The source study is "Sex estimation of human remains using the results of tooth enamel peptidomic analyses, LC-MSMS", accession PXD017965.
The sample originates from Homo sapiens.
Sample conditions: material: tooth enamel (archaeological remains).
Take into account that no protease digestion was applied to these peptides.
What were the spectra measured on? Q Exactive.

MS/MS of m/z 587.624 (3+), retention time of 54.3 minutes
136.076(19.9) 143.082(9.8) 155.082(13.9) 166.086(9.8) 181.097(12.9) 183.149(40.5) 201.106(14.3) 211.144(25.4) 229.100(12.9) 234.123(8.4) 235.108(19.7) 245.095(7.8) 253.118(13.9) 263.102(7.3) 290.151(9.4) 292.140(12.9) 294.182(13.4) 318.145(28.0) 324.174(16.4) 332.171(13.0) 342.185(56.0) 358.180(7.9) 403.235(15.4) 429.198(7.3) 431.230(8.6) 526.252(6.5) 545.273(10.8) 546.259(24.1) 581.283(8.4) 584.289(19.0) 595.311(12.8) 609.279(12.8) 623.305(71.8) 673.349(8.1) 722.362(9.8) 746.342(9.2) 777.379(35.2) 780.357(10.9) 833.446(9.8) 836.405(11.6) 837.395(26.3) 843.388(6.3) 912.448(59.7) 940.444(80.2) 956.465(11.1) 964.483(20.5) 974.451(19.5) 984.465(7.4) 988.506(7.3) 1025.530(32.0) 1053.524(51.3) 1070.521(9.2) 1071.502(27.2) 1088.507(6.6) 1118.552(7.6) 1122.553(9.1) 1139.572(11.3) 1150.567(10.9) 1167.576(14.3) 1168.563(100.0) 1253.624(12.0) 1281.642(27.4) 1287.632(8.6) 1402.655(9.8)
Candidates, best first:
* MPLPPHPGHPGYINFS (prob. 90%)
Mods: none
Elemental formula: C83H117N21O20S
Calculated mass: 1759.8504 Da
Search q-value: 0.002
Fragment assignments: immonium Y (136.076), a2 (201.106), b2 (229.100), y2-H2O (235.108), y2 (253.118), internal HPG (292.140), internal PGY (318.145), b3-H2O (324.174), internal PPH (332.171), b3 (342.185), internal HPGH (429.198), internal PGYI (431.230), internal PHPGH (526.252), internal PGYIN (545.273), internal PGHPGY (609.279), internal PPHPGH (623.305), b6 (673.349), y7-NH3 (780.357), b9 (964.483), y10 (1088.507), b11 (1118.552), y13-NH3 (1402.655)